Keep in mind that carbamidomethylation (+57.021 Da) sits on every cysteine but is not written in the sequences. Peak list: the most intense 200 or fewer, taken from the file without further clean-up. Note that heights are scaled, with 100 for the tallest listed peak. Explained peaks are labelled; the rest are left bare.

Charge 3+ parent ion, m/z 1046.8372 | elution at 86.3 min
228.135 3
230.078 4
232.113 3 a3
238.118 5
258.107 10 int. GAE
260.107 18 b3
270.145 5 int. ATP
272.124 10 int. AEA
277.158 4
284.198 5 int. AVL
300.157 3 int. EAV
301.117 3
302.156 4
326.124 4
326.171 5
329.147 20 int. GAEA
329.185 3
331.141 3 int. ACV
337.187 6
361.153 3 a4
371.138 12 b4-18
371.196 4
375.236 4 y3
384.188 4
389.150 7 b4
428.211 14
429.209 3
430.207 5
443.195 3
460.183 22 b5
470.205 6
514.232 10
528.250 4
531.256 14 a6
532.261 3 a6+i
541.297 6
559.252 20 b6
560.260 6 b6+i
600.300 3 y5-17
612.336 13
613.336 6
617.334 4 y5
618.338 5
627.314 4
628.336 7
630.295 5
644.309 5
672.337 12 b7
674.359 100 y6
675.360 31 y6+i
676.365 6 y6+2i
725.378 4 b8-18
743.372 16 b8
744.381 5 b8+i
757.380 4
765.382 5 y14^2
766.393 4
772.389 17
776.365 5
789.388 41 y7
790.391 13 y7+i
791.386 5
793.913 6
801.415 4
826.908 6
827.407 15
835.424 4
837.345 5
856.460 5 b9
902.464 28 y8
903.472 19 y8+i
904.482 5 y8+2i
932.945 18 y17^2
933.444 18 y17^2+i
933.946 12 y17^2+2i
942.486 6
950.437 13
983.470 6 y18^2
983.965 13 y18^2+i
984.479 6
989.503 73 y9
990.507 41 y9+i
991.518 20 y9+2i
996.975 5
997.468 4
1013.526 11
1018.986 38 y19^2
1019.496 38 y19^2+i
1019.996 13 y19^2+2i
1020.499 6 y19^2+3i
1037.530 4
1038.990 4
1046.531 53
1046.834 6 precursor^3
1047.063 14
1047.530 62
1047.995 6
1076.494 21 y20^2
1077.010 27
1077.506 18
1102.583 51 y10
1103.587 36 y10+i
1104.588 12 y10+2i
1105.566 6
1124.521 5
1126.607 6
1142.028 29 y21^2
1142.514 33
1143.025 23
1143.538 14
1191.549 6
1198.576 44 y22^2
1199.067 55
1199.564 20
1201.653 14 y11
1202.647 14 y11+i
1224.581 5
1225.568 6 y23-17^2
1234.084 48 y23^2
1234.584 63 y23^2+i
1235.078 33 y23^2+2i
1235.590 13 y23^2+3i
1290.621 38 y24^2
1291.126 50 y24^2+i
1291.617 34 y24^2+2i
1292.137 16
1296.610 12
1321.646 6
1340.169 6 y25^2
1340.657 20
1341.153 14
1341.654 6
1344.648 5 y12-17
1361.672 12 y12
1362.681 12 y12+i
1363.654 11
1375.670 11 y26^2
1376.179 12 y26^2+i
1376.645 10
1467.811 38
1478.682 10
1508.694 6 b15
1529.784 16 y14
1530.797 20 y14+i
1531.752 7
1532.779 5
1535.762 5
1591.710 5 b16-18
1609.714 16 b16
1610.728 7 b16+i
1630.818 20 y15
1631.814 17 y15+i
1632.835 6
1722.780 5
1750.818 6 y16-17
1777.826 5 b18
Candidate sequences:
1) MGAEAVLALMDATPDTPACVISLDGNQTVR + a sodium ion in place of a proton (+21.982 Da) (site open): fairly high
Protein's organism: Dreissena polymorpha
Precursor neutral mass: 3137.490 Da

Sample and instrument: Organism of origin: Dreissena polymorpha. Proteogenomic study of zebra mussel hemolymph combining RNA-seq-derived protein databases with shotgun proteomics to discover immune proteins in hemocytes and plasma. Four hemolymph-derived protein samples were analysed. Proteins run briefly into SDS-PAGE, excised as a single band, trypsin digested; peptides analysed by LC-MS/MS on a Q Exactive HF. The protease here was trypsin.